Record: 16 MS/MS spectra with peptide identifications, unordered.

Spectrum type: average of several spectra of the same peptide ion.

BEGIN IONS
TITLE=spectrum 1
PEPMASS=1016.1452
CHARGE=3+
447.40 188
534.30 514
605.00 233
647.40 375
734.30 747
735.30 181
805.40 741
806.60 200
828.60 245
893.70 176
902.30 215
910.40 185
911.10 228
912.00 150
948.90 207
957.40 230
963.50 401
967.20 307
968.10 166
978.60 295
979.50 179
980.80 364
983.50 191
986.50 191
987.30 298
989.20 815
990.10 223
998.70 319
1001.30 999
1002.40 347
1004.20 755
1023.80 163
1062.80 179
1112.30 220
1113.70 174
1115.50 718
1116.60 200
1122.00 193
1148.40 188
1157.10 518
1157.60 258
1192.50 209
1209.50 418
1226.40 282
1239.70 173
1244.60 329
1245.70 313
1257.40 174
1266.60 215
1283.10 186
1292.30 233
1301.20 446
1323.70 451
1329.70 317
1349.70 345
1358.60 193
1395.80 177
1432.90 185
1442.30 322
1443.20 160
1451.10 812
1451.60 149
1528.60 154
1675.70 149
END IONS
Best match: QEAADALHSVGFTAEM[+15.9949]QENPVASLSGGWK [0.90]
Ion assignments: y4 447.40, y5 534.30, y6 647.40, y7 734.30, y7+i 735.30, y8 805.40, y8+i 806.60, y17^2 911.10, b18-18^2 957.40, y10-18 983.50, y10 1001.30, y10+i 1002.40, b19^2 1023.80, y20^2 or b20-18^2 1062.80, y11 1115.50, y11+i 1116.60, b21^2 1122.00, b22^2 1157.10, b12-17 1209.50, y12 1244.60, y12+i 1245.70, b24^2 1257.40, y24^2 1266.60, b28^2 1451.10

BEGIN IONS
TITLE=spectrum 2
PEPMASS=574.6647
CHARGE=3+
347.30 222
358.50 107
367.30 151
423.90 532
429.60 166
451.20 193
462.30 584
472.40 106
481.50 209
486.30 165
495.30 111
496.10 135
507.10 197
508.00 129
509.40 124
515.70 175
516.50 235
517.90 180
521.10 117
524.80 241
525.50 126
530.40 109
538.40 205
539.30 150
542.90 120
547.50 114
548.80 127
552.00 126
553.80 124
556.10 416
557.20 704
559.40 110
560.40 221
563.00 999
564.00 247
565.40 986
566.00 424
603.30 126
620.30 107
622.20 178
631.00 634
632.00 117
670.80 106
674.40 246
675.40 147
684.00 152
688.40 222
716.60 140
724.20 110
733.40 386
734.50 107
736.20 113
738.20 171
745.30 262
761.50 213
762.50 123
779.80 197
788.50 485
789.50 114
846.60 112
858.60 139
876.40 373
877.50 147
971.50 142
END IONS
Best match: QHIQLLLDSVLDLSK [0.99]
Ion assignments: y3 347.30, b6^2 367.30, b7^2 423.90, y4 462.30, b8^2 481.50, y9^2 495.30, b9^2 524.80, y10^2 552.00, b10-18^2 565.40, b5-17 603.30, b5 620.30, b11^2 631.00, y6 674.40, b12^2 688.40, b6 733.40, b6+i 734.50, y7 761.50, y7+i 762.50, b14^2 788.50, b7 846.60, y8 876.40, y8+i 877.50

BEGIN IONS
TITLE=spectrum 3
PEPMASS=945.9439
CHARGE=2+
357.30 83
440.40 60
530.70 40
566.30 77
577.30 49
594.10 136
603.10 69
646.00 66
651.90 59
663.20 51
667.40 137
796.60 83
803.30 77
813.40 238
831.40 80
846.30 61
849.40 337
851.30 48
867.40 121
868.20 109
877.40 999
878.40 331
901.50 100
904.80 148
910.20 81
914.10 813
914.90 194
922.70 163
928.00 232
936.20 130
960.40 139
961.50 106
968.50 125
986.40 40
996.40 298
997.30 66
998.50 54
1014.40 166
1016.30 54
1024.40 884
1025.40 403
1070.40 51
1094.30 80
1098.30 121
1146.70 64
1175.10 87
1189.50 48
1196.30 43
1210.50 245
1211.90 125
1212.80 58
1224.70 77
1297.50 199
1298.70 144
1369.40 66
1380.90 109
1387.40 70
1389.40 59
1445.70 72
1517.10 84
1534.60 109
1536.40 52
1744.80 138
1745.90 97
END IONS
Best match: SPDM[+15.9949]FSWFPIYM[+15.9949]PIK [0.99]
Ion assignments: y3 357.30, a5 566.30, b5 594.10, b6-18 663.20, y5 667.40, y12^2 796.60, b7-18 849.40, b7 867.40, y7 877.40, y7+i 878.40, a8 986.40, b8-18 996.40, b8-18+i 997.30, b8 1014.40, y8 1024.40, y8+i 1025.40, y9 1210.50, b10 1224.70, y10 1297.50, y10+i 1298.70, b11-18 1369.40, b11 1387.40, b12 1534.60, b14 1744.80, b14+i 1745.90

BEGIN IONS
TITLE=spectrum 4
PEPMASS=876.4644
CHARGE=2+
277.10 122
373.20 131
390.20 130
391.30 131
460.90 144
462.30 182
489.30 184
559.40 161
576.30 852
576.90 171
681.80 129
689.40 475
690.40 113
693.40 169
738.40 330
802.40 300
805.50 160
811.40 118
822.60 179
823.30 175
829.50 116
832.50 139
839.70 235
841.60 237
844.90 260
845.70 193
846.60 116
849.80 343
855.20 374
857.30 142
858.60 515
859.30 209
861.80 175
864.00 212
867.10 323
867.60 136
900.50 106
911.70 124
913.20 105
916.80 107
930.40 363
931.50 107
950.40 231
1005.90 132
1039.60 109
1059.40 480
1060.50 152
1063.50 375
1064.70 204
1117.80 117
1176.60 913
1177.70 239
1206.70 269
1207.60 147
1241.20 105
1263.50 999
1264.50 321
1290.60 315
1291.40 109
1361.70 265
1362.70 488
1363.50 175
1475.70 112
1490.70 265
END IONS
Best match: LYIVGFEQLINAEDK [0.99]
Ion assignments: b2 277.10, b3 390.20, y4 462.30, b4 489.30, y5 576.30, y12^2 681.80, y6 689.40, y6+i 690.40, b6 693.40, y13^2 738.40, y7 802.40, precursor-18^2 867.10, y8 930.40, y8+i 931.50, b8 950.40, y9 1059.40, y9+i 1060.50, b9 1063.50, b9+i 1064.70, b10 1176.60, b10+i 1177.70, y11 1263.50, y11+i 1264.50, b11 1290.60, b11+i 1291.40, b12 1361.70, y12 1362.70, y12+i 1363.50, y13 1475.70, b13 1490.70

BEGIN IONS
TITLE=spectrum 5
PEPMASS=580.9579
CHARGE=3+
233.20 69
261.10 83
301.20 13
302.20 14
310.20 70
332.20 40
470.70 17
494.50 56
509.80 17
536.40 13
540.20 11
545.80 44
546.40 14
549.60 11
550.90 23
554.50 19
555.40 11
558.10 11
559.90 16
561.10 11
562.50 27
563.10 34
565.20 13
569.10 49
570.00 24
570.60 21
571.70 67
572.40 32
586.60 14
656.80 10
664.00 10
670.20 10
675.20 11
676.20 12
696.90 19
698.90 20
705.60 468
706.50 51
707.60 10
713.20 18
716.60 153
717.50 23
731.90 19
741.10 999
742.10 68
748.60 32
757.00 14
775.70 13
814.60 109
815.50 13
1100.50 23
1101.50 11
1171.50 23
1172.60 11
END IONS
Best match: LFAPQLSSSTHFDYK [0.99]
Ion assignments: a2 233.20, b2 261.10, y2 310.20, b3 332.20, y13^3 494.50, y4 572.40, y12^2 705.60, b13^2 716.60, y13^2 741.10, y14^2 814.60

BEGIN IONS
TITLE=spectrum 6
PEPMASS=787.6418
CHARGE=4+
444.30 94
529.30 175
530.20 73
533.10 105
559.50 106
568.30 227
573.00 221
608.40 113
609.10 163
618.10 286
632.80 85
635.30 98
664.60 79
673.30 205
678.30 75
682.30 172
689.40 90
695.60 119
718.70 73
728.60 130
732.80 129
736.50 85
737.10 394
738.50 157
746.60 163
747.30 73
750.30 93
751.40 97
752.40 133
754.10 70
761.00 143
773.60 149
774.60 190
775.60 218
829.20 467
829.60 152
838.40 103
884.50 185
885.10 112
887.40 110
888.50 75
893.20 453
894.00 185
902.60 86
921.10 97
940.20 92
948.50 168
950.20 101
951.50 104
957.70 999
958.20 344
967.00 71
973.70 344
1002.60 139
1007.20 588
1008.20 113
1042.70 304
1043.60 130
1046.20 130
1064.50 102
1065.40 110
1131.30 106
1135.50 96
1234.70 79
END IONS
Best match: LEHVQSELQAVEQAIQEASAVHDAFNQR [0.99]
Ion assignments: y7^2 444.30, y9^2 or y14^3 529.30, b10^2 568.30, y10^2 573.00, y11^2 608.40, y5 635.30, b12^2 682.30, y19^3 695.60, y13^2 737.10, b13^2 746.60, y6 750.30, y15^2 829.20, b15^2 838.40, y7 887.40, y7+i 888.50, y16^2 893.20, b16^2 902.60, y17^2 957.70, b17^2 967.00, b18^2 1002.60, y18^2 1007.20, y19^2 1042.70, b19^2 1046.20, b9 1064.50, b21^2 1131.30, b10 1135.50, b11 1234.70

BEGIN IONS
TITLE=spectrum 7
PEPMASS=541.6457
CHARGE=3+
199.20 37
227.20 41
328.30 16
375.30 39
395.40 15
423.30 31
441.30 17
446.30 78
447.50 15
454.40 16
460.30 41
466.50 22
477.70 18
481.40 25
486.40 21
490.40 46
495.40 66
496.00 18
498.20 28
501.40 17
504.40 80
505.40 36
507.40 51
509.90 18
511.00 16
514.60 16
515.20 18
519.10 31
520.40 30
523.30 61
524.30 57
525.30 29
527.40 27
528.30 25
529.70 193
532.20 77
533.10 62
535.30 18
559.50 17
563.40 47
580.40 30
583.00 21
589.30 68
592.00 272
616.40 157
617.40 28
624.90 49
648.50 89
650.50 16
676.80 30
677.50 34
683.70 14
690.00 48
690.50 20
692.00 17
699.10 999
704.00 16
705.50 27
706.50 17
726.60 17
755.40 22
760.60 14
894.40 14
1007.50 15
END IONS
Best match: LITLGGDHSIGLASLR [0.99]
Ion assignments: a2 199.20, b2 227.20, y3 375.30, b4-18 423.30, y4 446.30, y11^2 563.40, y12^2 592.00, y6 616.40, y6+i 617.40, b13^2 624.90, y13^2 648.50, y14^2 699.10, y15^2 755.40

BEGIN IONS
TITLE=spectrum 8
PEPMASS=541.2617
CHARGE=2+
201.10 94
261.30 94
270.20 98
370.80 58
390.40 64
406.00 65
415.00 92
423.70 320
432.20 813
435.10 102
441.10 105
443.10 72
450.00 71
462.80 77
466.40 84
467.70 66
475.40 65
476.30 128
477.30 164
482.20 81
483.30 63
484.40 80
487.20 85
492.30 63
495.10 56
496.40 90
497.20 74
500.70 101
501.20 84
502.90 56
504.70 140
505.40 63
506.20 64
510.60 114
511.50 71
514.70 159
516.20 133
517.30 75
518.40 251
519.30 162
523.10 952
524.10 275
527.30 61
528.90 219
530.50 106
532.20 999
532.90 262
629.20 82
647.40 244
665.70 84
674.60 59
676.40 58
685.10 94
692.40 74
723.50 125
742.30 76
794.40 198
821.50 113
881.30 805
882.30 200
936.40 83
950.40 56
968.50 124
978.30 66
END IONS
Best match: LSSFEQENK [0.99]
Ion assignments: b2 201.10, y2 261.30, b3-18 270.20, y3 390.40, b4 435.10, y4-17 501.20, y4 518.40, precursor-18^2 532.20, y5 647.40, b6 692.40, y6 794.40, b7 821.50, y7 881.30, y7+i 882.30, y8-18 950.40, y8 968.50

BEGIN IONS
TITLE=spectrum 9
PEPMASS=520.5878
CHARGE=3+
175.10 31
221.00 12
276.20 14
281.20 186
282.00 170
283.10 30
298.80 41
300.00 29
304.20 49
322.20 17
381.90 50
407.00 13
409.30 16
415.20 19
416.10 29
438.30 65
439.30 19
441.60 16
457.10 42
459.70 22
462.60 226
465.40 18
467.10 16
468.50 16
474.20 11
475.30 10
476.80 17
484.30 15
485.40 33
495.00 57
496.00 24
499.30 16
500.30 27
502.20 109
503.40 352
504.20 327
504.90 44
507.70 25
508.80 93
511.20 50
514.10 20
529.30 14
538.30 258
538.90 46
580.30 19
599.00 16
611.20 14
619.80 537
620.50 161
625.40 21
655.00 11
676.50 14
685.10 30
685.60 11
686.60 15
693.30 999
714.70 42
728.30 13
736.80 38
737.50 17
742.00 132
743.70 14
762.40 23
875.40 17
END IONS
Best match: SSFYSLIHESFSR [0.99]
Ion assignments: b3-18 304.20, y6^2 381.90, y7^2 438.30, y11^3 462.60, b4 485.40, y8^2 495.00, y9^2 538.30, y10^2 619.80, y5 625.40, b12^2 or y11^2 693.30, y12^2 736.80, y6 762.40

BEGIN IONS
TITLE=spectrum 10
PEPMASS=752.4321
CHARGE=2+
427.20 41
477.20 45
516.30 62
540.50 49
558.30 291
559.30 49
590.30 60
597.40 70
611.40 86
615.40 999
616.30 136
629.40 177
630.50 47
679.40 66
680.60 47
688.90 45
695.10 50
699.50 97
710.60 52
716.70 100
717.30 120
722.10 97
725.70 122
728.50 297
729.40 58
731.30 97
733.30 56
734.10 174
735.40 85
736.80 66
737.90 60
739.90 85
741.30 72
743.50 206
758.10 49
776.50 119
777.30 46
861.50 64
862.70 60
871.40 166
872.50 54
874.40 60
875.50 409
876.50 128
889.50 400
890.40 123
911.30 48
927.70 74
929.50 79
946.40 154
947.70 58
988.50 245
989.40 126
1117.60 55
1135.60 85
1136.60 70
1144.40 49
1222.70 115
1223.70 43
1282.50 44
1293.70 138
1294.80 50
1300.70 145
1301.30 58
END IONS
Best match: PLASFLFLGPTGVGK [0.99]
Ion assignments: b5 516.30, y6 558.30, y6+i 559.30, y7-18 597.40, b6-18 611.40, y7 615.40, y7+i 616.30, b6 629.40, b6+i 630.50, y8 728.50, y8+i 729.40, precursor-18^2 743.50, b7 776.50, a8 861.50, b8-18 871.40, b8-18+i 872.50, y9 875.50, y9+i 876.50, b8 889.50, b8+i 890.40, b9 946.40, y10 988.50, y10+i 989.40, y11-18 1117.60, y11 1135.60, y11+i 1136.60, y12 1222.70, y12+i 1223.70, y13 1293.70, y13+i 1294.80, b13 1300.70

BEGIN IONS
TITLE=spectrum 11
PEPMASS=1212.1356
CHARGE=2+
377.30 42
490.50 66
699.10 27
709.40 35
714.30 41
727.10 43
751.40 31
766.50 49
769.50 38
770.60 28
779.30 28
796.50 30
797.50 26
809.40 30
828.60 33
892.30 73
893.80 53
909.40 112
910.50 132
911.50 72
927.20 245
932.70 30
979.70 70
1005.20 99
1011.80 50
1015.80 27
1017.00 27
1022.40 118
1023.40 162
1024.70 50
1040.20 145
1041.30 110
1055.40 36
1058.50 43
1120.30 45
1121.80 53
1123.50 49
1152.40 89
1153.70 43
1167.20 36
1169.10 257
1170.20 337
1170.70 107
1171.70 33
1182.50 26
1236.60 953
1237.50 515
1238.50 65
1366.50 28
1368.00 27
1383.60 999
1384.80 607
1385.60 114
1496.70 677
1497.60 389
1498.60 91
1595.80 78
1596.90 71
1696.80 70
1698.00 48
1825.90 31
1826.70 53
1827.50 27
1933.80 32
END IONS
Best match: LNVGDVETVIFPQNMYLITTR [0.99]
Ion assignments: y3 377.30, b7-18 709.40, y6 766.50, b9-18 909.40, b9-17 910.50, b9-17+i 911.50, b9 927.20, b10-18 1022.40, b10-17 1023.40, y18-18^2 1040.20, y10 1236.60, y10+i 1237.50, y11-17 1366.50, y11 1383.60, y12 1496.70, y12+i 1497.60, y13 1595.80, y13+i 1596.90, y14 1696.80, y14+i 1698.00, y15 1825.90, b17 1933.80

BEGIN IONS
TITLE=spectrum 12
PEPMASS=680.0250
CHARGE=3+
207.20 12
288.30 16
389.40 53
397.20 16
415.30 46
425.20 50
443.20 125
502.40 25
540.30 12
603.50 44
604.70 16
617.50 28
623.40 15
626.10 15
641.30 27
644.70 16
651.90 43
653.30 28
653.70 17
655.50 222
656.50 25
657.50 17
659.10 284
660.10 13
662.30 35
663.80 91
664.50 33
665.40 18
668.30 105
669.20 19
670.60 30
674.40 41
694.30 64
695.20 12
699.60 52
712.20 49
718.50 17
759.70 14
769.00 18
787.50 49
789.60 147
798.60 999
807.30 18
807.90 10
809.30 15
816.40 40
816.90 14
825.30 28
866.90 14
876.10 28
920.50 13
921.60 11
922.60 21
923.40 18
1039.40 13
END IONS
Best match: Q[-17.0265]PSFPTAPAQNEIATLTIR [0.99]
Ion assignments: y3 389.40, b4-18 425.20, b4 443.20, y4 502.40, y5 603.50, b12-18^2 617.50, b6 641.30, y12^2 663.80, b7-18 694.30, b7-18+i 695.20, y13^2 699.60, b7 712.20, y7 787.50, y15-18^2 789.60, y15^2 798.60, b16-18^2 816.40, b17^2 876.10

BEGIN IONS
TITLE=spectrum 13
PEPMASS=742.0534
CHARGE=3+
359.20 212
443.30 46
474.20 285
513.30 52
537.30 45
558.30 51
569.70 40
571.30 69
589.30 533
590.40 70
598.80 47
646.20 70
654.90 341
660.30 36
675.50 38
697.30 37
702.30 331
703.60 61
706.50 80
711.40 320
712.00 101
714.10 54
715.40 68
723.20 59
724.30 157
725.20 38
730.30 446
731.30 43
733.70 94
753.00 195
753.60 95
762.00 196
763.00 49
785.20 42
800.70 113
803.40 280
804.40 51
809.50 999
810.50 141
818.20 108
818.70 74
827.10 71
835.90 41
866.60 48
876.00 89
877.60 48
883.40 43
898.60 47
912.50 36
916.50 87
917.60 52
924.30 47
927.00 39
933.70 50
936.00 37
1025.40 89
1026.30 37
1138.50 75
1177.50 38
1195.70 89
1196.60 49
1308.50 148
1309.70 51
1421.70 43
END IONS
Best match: QPGASLDAGDILGILTLDDPSR [0.99]
Ion assignments: y3 359.20, y4 474.20, b11^2 513.30, b6-17 537.30, y5-18 571.30, y5 589.30, y5+i 590.40, b14^2 654.90, y6 702.30, b15^2 711.40, b16-18^2 753.00, b16^2 762.00, y7 803.40, y7+i 804.40, b17-18^2 809.50, b17^2 818.20, y16^2 835.90, b18^2 876.00, b10 912.50, y8 916.50, y8+i 917.60, b19^2 933.70, y18^2 936.00, b11 1025.40, b11+i 1026.30, b12 1138.50, b13 1195.70, b13+i 1196.60, b14 1308.50, b14+i 1309.70, b15 1421.70

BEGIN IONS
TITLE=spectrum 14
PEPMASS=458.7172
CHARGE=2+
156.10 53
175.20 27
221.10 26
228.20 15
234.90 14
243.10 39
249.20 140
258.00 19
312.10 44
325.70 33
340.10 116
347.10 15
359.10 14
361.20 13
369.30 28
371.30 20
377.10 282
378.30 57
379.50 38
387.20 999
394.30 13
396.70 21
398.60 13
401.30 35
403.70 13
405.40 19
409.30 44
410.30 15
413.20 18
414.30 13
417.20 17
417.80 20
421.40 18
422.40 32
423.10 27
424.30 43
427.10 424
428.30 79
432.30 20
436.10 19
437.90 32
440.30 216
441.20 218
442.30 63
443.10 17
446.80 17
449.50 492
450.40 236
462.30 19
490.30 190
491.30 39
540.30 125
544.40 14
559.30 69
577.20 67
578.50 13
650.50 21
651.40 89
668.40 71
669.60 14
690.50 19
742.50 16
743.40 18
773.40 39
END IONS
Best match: Q[-17.0265]HQISPSH [0.99]
Ion assignments: y1 156.10, a2 221.10, y2 243.10, b2 249.20, y3 340.10, b3 377.10, b3+i 378.30, y4-18 409.30, y4-18+i 410.30, y4 427.10, y4+i 428.30, precursor-18^2 449.50, b4 490.30, b4+i 491.30, y5 540.30, b5-18 559.30, b5 577.20, y6-17 651.40, y6 668.40, y6+i 669.60

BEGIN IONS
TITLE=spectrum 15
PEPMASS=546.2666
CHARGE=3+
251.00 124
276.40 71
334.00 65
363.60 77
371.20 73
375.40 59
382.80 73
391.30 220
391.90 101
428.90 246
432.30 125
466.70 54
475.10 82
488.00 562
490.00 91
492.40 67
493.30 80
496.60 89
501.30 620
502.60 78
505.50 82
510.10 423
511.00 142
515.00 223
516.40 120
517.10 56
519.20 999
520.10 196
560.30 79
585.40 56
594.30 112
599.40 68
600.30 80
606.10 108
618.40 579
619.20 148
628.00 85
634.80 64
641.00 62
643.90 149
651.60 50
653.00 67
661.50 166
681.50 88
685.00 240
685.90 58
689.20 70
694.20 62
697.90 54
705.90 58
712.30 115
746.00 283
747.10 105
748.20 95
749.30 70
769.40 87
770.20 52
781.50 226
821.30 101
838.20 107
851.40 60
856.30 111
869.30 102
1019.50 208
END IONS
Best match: LHPEEYSYVSVGEK [0.99]
Ion assignments: b2 251.00, y7^2 391.30, b7^2 428.90, y4 432.30, b8-18^2 or y5-18 501.30, b8^2 510.10, y9^2 516.40, y5 519.20, y5+i 520.10, b10-18^2 594.30, y6-18 600.30, b5 606.10, y6 618.40, b11-18^2 643.90, b11^2 653.00, b12^2 681.50, y12-18^2 685.00, b13^2 746.00, b6 769.40, y7 781.50, b7 856.30, b8 1019.50

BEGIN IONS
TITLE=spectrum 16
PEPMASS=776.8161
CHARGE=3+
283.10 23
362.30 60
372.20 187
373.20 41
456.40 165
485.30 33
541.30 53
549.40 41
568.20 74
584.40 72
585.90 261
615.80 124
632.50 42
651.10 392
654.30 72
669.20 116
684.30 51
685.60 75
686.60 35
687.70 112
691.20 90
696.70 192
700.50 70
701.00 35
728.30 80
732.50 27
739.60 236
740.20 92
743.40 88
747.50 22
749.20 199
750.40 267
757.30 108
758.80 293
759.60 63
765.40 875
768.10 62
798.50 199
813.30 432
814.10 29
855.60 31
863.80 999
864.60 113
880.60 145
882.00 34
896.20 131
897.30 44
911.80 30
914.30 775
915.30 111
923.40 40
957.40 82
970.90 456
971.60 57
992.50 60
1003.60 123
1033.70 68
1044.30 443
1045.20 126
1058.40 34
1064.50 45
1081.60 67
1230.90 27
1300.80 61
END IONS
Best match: QLM[+15.9949]LTTFGILLAVLLTKPLVK [0.99]
Ion assignments: b3-17 372.20, b3-17+i 373.20, y4 456.40, b4-17 485.30, y10^2 541.30, y5 584.40, b12-18^2 651.10, y6 685.60, y6+i 686.60, y19^3 696.70, b13-18^2 700.50, y14^2 739.60, y7 798.50, y15^2 813.30, y16^2 863.80, y8 911.80, y17^2 914.30, y18^2 970.90, b9-18 1003.60, y19^2 1044.30, y10 1081.60, b12-18 1300.80

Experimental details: This one is from Schizosaccharomyces pombe. The experiment used CID for fragmentation. The fragment scans are low resolution (about ±0.5 m/z).